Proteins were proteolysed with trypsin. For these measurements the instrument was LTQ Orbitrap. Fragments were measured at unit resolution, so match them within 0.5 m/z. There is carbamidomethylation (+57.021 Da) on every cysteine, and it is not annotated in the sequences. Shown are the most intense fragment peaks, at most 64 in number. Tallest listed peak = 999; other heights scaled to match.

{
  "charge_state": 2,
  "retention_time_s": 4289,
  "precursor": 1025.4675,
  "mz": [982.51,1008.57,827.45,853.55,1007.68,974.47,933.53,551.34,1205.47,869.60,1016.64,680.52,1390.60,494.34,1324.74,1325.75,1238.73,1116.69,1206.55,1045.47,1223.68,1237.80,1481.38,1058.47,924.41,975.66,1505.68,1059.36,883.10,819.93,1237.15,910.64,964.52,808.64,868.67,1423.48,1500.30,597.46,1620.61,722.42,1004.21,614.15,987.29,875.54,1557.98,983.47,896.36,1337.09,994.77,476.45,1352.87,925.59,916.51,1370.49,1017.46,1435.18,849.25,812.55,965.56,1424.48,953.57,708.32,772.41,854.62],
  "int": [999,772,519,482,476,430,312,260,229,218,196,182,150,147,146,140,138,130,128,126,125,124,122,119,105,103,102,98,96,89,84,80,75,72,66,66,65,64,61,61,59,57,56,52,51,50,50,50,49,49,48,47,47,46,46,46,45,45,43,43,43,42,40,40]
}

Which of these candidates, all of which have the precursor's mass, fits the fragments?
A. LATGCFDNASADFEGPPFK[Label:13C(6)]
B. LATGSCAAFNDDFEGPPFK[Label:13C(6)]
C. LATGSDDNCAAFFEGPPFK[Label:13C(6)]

Candidate C.

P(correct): 0.99
Marked peaks: 827.45 [y7], 974.47 [y8], 933.53 [y17^2], 551.34 [y5], 1205.47 [b12-H2O], 1016.64 [prec-H2O^2], 680.52 [y6], 1390.60 [y12], 494.34 [y4], 1116.69 [y10], 1045.47 [y9], 1223.68 [b12], 1058.47 [b11-H2O], 924.41 [y17-H2O^2], 975.66 [y8 iso1], 1505.68 [y13], 1059.36 [b11-H2O iso1], 883.10 [y16^2], 1620.61 [y14], 987.29 [b10-H2O], 476.45 [y4-H2O], 916.51 [b9-H2O], 1370.49 [b13]